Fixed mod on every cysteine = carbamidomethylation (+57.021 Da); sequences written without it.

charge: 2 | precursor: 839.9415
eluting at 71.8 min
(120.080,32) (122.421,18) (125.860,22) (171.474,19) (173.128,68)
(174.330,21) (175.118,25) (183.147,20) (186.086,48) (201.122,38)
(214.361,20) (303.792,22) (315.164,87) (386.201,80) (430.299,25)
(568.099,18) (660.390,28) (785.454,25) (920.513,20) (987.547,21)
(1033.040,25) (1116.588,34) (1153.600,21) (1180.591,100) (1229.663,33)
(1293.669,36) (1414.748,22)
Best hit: TVNAIEMM[Oxidation]ITEALVK, 90%; alternatively TVNAIEM[Oxidation]MITEALVK, 10%
Positional isomers that this scan does not fully resolve.
Mods: oxidation on M8; Calculated monoisotopic mass: 1677.8681 Da; Cleavages seen: 7 of 14; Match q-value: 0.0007
Assignments under the best match:
173.128  a(2)
186.086  int(NA)
201.122  b(2)
315.164  b(3)
386.201  b(4)
430.299  y(4)
660.390  y(6)
920.513  y(8)
987.547  y(9)-CH4SO
1116.588  y(10)-CH4SO
1180.591  y(10)
1293.669  y(11)
1414.748  y(13)-CH4SO

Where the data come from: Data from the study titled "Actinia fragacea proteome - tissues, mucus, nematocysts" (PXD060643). Derived from Actinia fragacea. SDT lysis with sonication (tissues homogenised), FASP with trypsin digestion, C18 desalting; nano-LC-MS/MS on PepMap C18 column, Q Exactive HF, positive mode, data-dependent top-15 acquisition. Proteins were proteolysed with trypsin. Instrument = Q Exactive HF.